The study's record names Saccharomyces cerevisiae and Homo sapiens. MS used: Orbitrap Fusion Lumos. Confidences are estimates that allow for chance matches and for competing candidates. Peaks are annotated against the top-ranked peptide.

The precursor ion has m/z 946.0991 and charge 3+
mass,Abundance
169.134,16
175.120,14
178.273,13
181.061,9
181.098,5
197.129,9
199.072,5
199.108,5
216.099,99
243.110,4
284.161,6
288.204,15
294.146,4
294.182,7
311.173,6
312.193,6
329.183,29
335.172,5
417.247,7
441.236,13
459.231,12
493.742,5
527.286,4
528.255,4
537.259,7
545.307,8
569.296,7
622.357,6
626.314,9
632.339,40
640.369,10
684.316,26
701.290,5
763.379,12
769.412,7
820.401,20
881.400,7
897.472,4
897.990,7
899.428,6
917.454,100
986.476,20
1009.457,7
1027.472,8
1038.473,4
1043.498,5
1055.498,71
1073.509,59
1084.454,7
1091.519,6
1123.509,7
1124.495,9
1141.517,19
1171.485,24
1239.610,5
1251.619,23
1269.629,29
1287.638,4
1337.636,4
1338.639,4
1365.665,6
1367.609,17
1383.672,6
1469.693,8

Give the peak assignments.
175.120 y1 +R; 288.204 y2 +L; 417.247 y3 +E; 545.307 y4 +Q; 632.339 y5 +S; 763.379 y6 +M; 820.401 y7 +G; 917.454 y8 +P; 459.231 y8^2; 1084.454 y9 +S[Phospho]; 1171.485 y10 +S; 1367.609 y12 +PV; 216.099 b2 +SQ; 329.183 b3 +L; 527.286 b5 +PT; 640.369 b6 +L; 769.412 b7 +E; 897.472 b8 +Q; 1469.693 b14; 986.476 y9-H3PO4; 493.742 y9-H3PO4^2; 1073.509 y10-H3PO4; 537.259 y10-H3PO4^2; 1269.629 y12-H3PO4; 1383.672 y13-H3PO4; 199.072 b2-NH3; 311.173 b3-H2O; 622.357 b6-H2O; 1337.636 b13-H2O; 169.134 int. PV-CO; 181.098 int. PT-H2O; 197.129 int. PV; 199.108 int. PT; 243.110 int. QN; 284.161 int. PVS; 294.182 int. LPT-H2O; 312.193 int. LPT; 441.236 int. PTLE; 569.296 int. PTLEQ; 684.316 int. PTLEQD; 1338.639 b13-H2O isotope

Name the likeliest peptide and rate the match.
SQLPTLEQDGGTQNPVSS[Phospho]PGMSQELR
Estimated confidence: almost certain
Other possibilities: none